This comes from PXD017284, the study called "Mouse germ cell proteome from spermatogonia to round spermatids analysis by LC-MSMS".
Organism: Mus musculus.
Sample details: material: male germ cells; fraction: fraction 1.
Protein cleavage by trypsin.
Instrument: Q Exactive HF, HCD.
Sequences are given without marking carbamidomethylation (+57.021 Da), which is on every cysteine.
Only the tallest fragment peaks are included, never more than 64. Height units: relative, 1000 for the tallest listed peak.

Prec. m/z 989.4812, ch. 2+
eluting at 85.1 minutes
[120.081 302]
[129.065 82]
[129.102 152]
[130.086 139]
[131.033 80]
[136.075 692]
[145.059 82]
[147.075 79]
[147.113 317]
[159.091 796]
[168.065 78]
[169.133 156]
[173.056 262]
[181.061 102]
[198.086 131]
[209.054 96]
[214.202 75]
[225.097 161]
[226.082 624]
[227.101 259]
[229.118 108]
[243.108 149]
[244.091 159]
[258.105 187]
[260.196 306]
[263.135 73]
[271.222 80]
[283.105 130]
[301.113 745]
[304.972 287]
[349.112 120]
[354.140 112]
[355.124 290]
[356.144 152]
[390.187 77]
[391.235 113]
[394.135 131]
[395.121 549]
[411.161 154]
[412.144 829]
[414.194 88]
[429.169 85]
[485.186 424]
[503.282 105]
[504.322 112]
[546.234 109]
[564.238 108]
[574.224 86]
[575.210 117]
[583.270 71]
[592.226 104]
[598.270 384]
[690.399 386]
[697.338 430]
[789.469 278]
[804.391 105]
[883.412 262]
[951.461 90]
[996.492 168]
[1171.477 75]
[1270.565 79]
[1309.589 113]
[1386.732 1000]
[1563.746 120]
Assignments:
129.102  y1-H2O
130.086  y1-NH3
136.075  Y immonium
147.113  y1
159.091  W immonium
225.097  b2-H2O
226.082  b2-NH3
227.101  internal-PE
243.108  b2
244.091  internal-NE
260.196  y2
283.105  internal-NEG-H2O
301.113  internal-NEG
354.140  b3-H2O
355.124  b3-NH3
356.144  internal-PEE
391.235  y3
411.161  b4-H2O
412.144  b4-NH3
429.169  b4
485.186  internal-PEEE
504.322  y4
564.238  a5
574.224  b5-H2O
575.210  b5-NH3
592.226  b5
598.270  internal-PEEEI
690.399  y5
697.338  internal-PEEEIV
789.469  y6
1171.477  b10-H2O
1270.565  b11-H2O
1386.732  y11
Candidate sequences:
  QNEGYPEEEIVWLMIK (secure)
Modified residues: none
Error: -3.8 ppm
Explained intensity: 69%
Backbone bonds with an ion: 9 of 15
Protein's organism: Mus musculus
Measured neutral mass: 1976.948 Da